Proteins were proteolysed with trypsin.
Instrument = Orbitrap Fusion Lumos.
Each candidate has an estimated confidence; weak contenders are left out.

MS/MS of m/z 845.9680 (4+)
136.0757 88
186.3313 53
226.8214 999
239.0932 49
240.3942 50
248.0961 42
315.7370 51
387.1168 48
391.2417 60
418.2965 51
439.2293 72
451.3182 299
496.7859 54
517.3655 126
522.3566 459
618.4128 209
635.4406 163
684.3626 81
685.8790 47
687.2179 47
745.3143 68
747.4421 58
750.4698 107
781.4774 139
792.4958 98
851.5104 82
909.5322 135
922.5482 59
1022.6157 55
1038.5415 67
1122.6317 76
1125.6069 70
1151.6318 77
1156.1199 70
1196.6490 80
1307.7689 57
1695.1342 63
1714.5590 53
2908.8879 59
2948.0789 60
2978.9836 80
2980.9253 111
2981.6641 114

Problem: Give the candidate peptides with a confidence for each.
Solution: [+304.2071]-LVTYQTDANGQPVNQILVEAATDIAK[+304.2071] - 99%

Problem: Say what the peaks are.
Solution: 136.0757 (Y immonium) | 418.2965 (b1+) | 439.2293 (int. QPVN) | 451.3182 (y1+) | 517.3655 (b2+) | 522.3566 (y2+) | 618.4128 (b3+) | 635.4406 (y3+) | 750.4698 (y4+) | 781.4774 (b4+) | 851.5104 (y5+) | 909.5322 (b5+) | 922.5482 (y6+) | 1122.6317 (y8+) | 1125.6069 (b7+) | 1196.6490 (b8+)

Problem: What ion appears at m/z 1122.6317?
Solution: It is y8+ at m/z 1122.6317: the last 8 residues (EAATDIAK), charge 1+.

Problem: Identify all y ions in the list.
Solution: y1, y2, y3, y4, y5, y6 and y8.